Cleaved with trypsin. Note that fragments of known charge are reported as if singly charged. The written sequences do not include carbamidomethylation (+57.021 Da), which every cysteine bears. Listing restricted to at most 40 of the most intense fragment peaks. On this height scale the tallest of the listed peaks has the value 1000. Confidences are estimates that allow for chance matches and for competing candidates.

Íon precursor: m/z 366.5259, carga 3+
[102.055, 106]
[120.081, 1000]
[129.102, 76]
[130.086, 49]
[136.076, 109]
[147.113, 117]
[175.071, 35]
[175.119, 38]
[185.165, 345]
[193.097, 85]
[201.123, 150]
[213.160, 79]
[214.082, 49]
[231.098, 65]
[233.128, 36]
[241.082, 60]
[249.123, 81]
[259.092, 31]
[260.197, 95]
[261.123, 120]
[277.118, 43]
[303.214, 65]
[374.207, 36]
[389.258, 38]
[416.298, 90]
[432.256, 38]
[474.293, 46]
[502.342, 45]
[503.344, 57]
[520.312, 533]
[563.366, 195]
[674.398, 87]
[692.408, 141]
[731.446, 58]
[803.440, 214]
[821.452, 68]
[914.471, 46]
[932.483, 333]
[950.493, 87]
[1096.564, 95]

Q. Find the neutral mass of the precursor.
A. Take the m/z, subtract 1.00728, multiply what remains by 3, and you get 1096.556 Da.

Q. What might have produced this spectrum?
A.
1. FEEEFLRK 99%

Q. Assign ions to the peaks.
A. 102.055 imm. E | 120.081 imm. F | 129.102 y1-H2O | 130.086 y1-NH3 | 147.113 y1 | 231.098 int. EE-CO | 241.082 int. EE-H2O | 249.123 a2 | 259.092 int. EE | 277.118 b2 | 303.214 y2 | 416.298 y3 | 563.366 y4 | 674.398 y5-H2O | 692.408 y5 | 803.440 y6-H2O | 821.452 y6 | 932.483 y7-H2O | 950.493 y7

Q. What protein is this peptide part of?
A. FRIGIDA-like protein (LOC104217606, A0A1U7VML4, Nicotiana sylvestris), residues 255 to 262 (other genes whose proteins hold it: 2).

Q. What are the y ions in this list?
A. y1, y2, y3, y4, y5, y6 and y7.